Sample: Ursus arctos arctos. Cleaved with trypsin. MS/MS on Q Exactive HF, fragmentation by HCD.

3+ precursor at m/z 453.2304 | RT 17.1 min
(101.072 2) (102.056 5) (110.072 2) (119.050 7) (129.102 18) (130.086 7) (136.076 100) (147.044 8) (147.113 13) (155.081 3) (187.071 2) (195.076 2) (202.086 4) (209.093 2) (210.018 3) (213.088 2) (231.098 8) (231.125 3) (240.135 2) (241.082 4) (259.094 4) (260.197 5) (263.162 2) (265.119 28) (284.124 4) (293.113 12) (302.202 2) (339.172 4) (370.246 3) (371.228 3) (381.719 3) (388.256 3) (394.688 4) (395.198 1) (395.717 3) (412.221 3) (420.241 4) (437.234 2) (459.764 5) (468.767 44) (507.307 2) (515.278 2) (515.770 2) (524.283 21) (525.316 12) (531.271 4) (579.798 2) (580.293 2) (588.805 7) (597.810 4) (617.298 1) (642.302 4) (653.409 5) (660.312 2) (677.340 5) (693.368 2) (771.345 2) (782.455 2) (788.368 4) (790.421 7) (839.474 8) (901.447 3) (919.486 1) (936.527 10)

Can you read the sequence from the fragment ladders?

A precursor at m/z 453.2304 with charge 3+ means a neutral mass of 1356.669 Da.

The y-ion series, read from the C-terminus, with a start of 19.018 (water plus a proton):
y1 147.113: +128.095 = K
y2 260.197: +113.084 = L/I
y3 388.256: +128.059 = Q
y4 525.316: +137.060 = H
y5 653.409: +128.093 = K
y6 782.455: +129.046 = E
y7 839.474: +57.019 = G
y8 936.527: +97.053 = P
Gap between the last y ion and the whole peptide (MH+): 421.15 = unidentified residues

From these steps alone: {421.15}PGEKHQLK. L is written for L/I.

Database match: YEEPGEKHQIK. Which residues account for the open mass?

YEE accounts for the 421.15 gap (calc. 421.149).
Whole peptide: calculated 1356.667 Da, measured 1356.669.

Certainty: 0.99
Ion assignments:
mz,ion
147.113,y1
260.197,y2
388.256,y3
525.316,y4
263.162,y4 2+
653.409,y5
782.455,y6
839.474,y7
420.241,y7 2+
936.527,y8
468.767,y8 2+
597.810,y10 2+
293.113,b2
129.102,y1-H2O
130.086,y1-NH3
370.246,y3-H2O
371.228,y3-NH3
507.307,y4-H2O
459.764,y8-H2O 2+
524.283,y9-H2O 2+
588.805,y10-H2O 2+
265.119,a2
155.081,int(PG)
187.071,int(GE)
231.098,int(EE-CO)
241.082,int(EE-H2O)
259.094,int(EE)
284.124,int(EPG)
412.221,int(PGEK)
677.340,int(PGEKHQ)
101.072,immonium Q
102.056,immonium E
110.072,immonium H
136.076,immonium Y